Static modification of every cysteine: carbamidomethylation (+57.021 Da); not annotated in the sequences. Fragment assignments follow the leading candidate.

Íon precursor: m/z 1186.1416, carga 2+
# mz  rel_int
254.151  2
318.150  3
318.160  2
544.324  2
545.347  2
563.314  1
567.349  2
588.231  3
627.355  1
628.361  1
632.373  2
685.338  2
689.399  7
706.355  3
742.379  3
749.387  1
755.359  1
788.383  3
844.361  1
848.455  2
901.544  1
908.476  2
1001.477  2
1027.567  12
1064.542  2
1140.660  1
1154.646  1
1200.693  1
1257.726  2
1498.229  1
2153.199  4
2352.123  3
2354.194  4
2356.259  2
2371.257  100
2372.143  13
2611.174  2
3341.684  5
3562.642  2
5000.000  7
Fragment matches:
254.15,b3-64
318.15,b3
545.35,y5
627.36,b6
632.37,y6
689.40,y7
742.38,b7
901.54,y9
1001.48,b9
1027.57,y20(2+)
1200.69,y12
1257.73,y13
2153.20,y21
2371.26,precursor
Rank 1: M(+15.99)AVPIVDCVLGGIELVGSIVGTR (55%); alternatively MSVPIVDCVLGGIELVGSIVGTR (35%)
More than one sequence is compatible with the scan.
Looks chimeric with: DFPYLLVEESIIYDEQLQR, charge 2, m/z 1185.61; its peaks: y4 544.32, b6 749.39, b7 848.46, y8 1064.54

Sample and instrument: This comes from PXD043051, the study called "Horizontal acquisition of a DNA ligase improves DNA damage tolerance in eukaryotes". The sample originates from Adineta vaga. The sample: material: whole animal soluble protein extract. Digestion enzyme: trypsin. Measured on timsTOF Pro.